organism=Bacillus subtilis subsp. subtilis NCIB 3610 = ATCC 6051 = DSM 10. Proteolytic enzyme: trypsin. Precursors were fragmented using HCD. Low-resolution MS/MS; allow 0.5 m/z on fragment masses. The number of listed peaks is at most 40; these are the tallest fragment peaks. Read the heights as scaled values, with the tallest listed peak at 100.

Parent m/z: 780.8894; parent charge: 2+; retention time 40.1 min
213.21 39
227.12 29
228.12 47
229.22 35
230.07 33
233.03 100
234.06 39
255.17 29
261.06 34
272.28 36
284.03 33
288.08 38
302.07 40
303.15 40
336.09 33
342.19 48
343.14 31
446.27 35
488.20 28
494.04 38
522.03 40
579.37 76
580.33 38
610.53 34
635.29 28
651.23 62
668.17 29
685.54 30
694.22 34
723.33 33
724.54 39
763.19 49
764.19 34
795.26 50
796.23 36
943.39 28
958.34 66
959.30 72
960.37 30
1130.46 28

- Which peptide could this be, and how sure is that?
  * IIDNFYTDFEKR (very strong)

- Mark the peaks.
  227.12	b2+
303.15	y2+
342.19	b3+
579.37	y4+
580.33	y4+ isotope
610.53	y9++
668.17	y10++
694.22	y5+
724.54	y11++
795.26	y6+
958.34	y7+

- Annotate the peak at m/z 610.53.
  m/z 610.53 corresponds to y9++, i.e. the last 9 residues (NFYTDFEKR), charge 2+.

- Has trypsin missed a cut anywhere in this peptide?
  Count: 1. Location: after K11.